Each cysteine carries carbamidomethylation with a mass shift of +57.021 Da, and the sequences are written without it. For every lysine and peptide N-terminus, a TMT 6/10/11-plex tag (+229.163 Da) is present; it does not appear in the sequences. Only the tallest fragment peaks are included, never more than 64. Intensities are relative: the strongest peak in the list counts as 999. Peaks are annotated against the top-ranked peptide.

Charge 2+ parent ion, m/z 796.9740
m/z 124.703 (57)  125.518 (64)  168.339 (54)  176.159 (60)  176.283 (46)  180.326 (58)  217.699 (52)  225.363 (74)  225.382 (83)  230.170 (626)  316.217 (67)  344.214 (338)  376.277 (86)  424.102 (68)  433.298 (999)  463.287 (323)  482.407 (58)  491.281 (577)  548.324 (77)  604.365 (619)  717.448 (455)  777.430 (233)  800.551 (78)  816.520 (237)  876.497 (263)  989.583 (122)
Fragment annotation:
230.170,cleaved tag
316.217,a1
344.214,b1
376.277,y1
433.298,y2
463.287,a2
491.281,b2
548.324,y3
604.365,b3
717.448,b4
777.430,y6
816.520,b5
876.497,y7
989.583,y8
Proposed sequence: NFLLVGTADGK [confident, 99%]
PTMs: only the fixed ones | Formula: C67[13C]8H123N15[15N]2O20 | Monoisotopic mass: 1591.9339 Da | Precursor mass error: -0.3 ppm | Bond coverage: 8 of 10 | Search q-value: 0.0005 | From protein: Leucine-rich repeat serine/threonine-protein kinase 2 (LRRK2, Q5S007) | Position in protein: 2261-2271 | Order not shown by the fragments: G6-A8

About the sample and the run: Taxonomy: Homo sapiens. The protein sample was treated with trypsin for digestion.